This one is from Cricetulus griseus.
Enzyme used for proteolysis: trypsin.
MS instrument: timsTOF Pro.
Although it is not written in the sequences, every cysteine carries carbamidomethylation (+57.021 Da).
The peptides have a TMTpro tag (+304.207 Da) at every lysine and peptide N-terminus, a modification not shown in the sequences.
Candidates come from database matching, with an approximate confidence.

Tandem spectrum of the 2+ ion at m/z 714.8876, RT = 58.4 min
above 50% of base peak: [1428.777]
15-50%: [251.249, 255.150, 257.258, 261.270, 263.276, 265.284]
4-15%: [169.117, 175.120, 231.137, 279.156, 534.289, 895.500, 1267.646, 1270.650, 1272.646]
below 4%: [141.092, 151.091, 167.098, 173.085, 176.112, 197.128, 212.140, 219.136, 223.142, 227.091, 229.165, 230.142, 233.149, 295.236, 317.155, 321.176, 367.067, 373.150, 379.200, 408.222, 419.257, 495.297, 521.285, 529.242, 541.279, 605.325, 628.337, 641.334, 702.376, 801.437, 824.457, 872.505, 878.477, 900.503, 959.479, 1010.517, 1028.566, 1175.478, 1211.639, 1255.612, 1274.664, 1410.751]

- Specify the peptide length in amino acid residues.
  10 amino acid residues.

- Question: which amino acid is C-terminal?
  Arginine, symbol R.

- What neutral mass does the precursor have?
  Taking the proton mass 1.00728 off the m/z and then multiplying by 2 gives 1427.761 Da.

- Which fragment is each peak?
  1428.78  precursor
255.15  y2-NH3
895.50  y8
175.12  y1
534.29  b2
801.44  b5
605.33  b3
824.46  y7
702.38  b4
1010.52  y9
900.50  b6
419.26  b1
1028.57  b7
878.48  y8-NH3
628.34  y5

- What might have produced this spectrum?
  NDAPVVQEPR
How sure: 0.99
Alternative assignments: none in contention

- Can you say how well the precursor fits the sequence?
  Since the calculated m/z is 714.8919, the error works out to -6.1 ppm.

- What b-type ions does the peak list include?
  b1, b2, b3, b4, b5, b6 and b7.

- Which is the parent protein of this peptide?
  Tyrosine-protein kinase transmembrane receptor ROR2 isoform X2 (Ror2, A0A9J7FSH5), residues 367 to 376; the same sequence is also encoded elsewhere (other genes: 3).

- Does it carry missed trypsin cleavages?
  Missed cleavages: none.